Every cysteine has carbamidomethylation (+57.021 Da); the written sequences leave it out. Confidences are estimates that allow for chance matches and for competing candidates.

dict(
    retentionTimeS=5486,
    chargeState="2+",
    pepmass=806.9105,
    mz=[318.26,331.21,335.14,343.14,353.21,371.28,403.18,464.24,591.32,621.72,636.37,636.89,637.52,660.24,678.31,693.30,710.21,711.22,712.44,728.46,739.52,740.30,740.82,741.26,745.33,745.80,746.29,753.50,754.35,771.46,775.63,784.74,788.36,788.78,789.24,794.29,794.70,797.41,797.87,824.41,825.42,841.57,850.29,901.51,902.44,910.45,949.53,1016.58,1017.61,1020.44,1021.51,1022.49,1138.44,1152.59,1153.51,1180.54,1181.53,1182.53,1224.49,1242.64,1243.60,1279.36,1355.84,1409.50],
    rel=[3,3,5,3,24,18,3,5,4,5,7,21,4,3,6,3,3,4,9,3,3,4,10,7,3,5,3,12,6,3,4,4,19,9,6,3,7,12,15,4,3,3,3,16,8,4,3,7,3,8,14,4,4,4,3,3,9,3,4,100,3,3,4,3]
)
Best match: [Acetyl]-SKLPEDLPWSEAAK
Match confidence: good, 90%
PTMs: acetylation on the N-terminus
Elemental formula: C73H113N17O24
Theoretical neutral mass: 1611.8144 Da
Precursor error: -5.0 ppm
Bond coverage: 5 of 13
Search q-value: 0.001
Source protein: ABC transporter domain-containing protein (AB1Y20_005507, A0AB34J6F6)
Location: 2-15
Species: Prymnesium parvum
Precursor neutral mass: 1611.806 Da
Order not shown by the fragments: S1-K2, P4-E5, P8-K14
Fragment matches: 788.36 is y7; 901.51 is y8; 1016.58 is y9; 1242.64 is y11; 1355.84 is y12; 371.28 is b3; 712.44 is b6; 771.46 is y7-NH3; 353.21 is b3-H2O; 797.87 is precursor-H2O++; 902.44 is y8 isotope; 1017.61 is y9 isotope; 1243.60 is y11 isotope

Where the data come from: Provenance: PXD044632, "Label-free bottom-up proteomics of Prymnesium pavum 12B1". Species of origin: Prymnesium parvum. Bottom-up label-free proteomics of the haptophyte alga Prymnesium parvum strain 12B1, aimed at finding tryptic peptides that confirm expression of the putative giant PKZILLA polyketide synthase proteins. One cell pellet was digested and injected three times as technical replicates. The sample: strain: 12B1; material: lyophilized cell pellet; extract: tryptic peptides (urea/SDS lysate). Proteins were cut into peptides with trypsin. The fragmentation method was CID, and the measurements were made on Orbitrap Fusion. Fragment m/z values are accurate only to about 0.5.